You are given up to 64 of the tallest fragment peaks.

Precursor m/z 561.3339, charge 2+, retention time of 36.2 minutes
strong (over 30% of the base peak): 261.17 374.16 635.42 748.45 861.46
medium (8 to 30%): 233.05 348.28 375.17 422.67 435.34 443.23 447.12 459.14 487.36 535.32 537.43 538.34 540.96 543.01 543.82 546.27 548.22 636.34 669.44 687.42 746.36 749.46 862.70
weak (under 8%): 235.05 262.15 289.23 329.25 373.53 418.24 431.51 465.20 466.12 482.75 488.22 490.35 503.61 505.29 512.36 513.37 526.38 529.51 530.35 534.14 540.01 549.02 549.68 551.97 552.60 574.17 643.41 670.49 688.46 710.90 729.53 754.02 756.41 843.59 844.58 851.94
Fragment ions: [(233.05, "a2"), (261.17, "y2 or b2"), (348.28, "y3"), (374.16, "b3"), (375.17, "b3 M+1"), (418.24, "y4-NH3"), (435.34, "y4"), (487.36, "b4"), (488.22, "b4 M+1"), (530.35, "y5-H2O"), (548.22, "y5"), (635.42, "y6"), (636.34, "y6 M+1"), (669.44, "b6-H2O"), (670.49, "b6-H2O M+1"), (687.42, "b6"), (688.46, "b6 M+1"), (748.45, "y7"), (749.46, "y7 M+1"), (756.41, "b7-H2O"), (861.46, "y8")]
Rank 1: IFLLSLSSNK 0.99
Modifications: none | Calculated mass: 1120.6492 Da | Matched intensity: 62% | Bond coverage: 6 of 9 | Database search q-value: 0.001 | Residues the ladder does not order: I1-F2, S8-K10

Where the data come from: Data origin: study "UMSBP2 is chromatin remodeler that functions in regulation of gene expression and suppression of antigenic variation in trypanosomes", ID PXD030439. Source species: Trypanosoma brucei. Conditions of this sample: material: cell lysate; treatment: affinity pull-down with TbUMSBP2 bait; extract: high-salt eluate, SDS-PAGE gel band, tryptic digest. Digest: trypsin. Instrument and fragmentation method: LTQ Orbitrap, CID. Fragment tolerance: 0.5 m/z.